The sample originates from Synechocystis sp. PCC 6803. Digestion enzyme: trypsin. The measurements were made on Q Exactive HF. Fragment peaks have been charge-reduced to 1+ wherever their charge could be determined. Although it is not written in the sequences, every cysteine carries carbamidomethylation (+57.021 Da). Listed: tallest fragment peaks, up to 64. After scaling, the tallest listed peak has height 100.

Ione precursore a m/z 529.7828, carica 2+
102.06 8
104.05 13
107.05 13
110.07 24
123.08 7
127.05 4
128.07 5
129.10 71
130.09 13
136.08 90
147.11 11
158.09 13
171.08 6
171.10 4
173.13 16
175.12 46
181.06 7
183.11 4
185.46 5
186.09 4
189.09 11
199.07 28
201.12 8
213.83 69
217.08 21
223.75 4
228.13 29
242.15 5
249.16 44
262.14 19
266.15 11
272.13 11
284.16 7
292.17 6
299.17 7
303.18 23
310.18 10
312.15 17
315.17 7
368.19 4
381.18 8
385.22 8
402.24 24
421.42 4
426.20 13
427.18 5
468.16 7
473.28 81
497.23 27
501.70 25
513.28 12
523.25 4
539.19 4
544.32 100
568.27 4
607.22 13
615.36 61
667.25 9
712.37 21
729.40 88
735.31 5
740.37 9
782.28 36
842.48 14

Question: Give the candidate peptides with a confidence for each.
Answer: ESLNAAAVQR, 99%

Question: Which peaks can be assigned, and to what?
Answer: y1 at 175.12 | y2 at 303.18 | y3 at 402.24 | y4 at 473.28 | y5 at 544.32 | y6 at 615.36 | y7 at 729.40 | y8 at 842.48 | b2 at 217.08 | y1-NH3 at 158.09 | y3-NH3 at 385.22 | y7-NH3 at 712.37 | b2-H2O at 199.07 | b3-H2O at 312.15 | b4-H2O at 426.20 | b4-NH3 at 427.18 | b5-H2O at 497.23 | b6-H2O at 568.27 | a1 at 102.06 | a2 at 189.09 | internal-SL-CO at 173.13 | internal-SL-H2O at 183.11 | internal-NA at 186.09 | internal-SL at 201.12 | internal-LN at 228.13 | internal-AAV at 242.15 | internal-LNA at 299.17 | internal-SLN at 315.17

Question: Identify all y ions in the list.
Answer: y1, y2, y3, y4, y5, y6, y7 and y8.

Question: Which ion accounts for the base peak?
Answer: m/z 544.32 represents y5, namely the last 5 residues (AAVQR), charge 1+.